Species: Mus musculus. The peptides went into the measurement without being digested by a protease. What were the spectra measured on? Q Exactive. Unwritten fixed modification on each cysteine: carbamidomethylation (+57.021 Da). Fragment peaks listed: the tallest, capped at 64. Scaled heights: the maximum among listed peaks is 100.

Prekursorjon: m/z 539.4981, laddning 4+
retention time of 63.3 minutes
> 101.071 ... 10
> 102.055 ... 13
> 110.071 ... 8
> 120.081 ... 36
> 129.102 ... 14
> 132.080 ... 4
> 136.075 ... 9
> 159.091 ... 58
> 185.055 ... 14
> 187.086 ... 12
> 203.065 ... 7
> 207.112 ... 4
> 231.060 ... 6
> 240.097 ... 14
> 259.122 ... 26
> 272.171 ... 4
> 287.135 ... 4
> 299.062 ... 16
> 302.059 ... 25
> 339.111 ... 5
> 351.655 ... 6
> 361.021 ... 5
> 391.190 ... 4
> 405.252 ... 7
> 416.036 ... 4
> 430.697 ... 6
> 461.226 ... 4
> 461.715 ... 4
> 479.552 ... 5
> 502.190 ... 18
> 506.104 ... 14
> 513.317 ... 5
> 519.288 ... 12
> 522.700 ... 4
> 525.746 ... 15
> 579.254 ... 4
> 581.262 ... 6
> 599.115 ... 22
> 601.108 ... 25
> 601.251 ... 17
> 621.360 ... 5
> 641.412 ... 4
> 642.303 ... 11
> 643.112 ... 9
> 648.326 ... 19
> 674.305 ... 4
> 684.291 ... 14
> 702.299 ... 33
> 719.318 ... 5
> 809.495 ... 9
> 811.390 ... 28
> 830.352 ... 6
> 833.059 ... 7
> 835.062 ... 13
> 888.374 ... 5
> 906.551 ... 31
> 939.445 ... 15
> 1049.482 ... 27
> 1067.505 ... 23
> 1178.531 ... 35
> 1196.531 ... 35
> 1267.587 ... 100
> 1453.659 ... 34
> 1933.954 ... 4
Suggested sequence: DDDRVTWAEQQYEKERS
Assignment confidence: 99%
Elemental formula: C90H135N27O35
Error: +0.9 ppm
Matched intensity: 60%
Bonds covered: 12 of 16
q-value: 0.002
Neutral mass: 2153.963 Da
Assignments:
> 101.071 ... 10 imm(Q)
> 102.055 ... 13 imm(E)
> 110.071 ... 8 ?
> 120.081 ... 36 ?
> 129.102 ... 14 ?
> 132.080 ... 4 ?
> 136.075 ... 9 imm(Y)
> 159.091 ... 58 imm(W)
> 185.055 ... 14 ?
> 187.086 ... 12 ?
> 203.065 ... 7 a2+
> 207.112 ... 4 ?
> 231.060 ... 6 b2+
> 240.097 ... 14 ?
> 259.122 ... 26 ?
> 272.171 ... 4 ?
> 287.135 ... 4 ?
> 299.062 ... 16 ?
> 302.059 ... 25 ?
> 339.111 ... 5 ?
> 351.655 ... 6 b6++
> 361.021 ... 5 ?
> 391.190 ... 4 y3+
> 405.252 ... 7 ?
> 416.036 ... 4 ?
> 430.697 ... 6 ?
> 461.226 ... 4 y7-H2O++
> 461.715 ... 4 y7-NH3++
> 479.552 ... 5 ?
> 502.190 ... 18 b4+
> 506.104 ... 14 ?
> 513.317 ... 5 ?
> 519.288 ... 12 y4+
> 522.700 ... 4 ?
> 525.746 ... 15 y8-NH3++
> 579.254 ... 4 ?
> 581.262 ... 6 ?
> 599.115 ... 22 ?
> 601.108 ... 25 ?
> 601.251 ... 17 b5+
> 621.360 ... 5 ?
> 641.412 ... 4 ?
> 642.303 ... 11 y15+++
> 643.112 ... 9 ?
> 648.326 ... 19 y5+
> 674.305 ... 4 a6+
> 684.291 ... 14 b6-H2O+
> 702.299 ... 33 b6+
> 719.318 ... 5 ?
> 809.495 ... 9 ?
> 811.390 ... 28 y6+
> 830.352 ... 6 ?
> 833.059 ... 7 ?
> 835.062 ... 13 ?
> 888.374 ... 5 b7+
> 906.551 ... 31 ?
> 939.445 ... 15 y7+
> 1049.482 ... 27 y8-H2O+
> 1067.505 ... 23 y8+
> 1178.531 ... 35 y9-H2O+
> 1196.531 ... 35 y9+
> 1267.587 ... 100 y10+
> 1453.659 ... 34 y11+
> 1933.954 ... 4 ?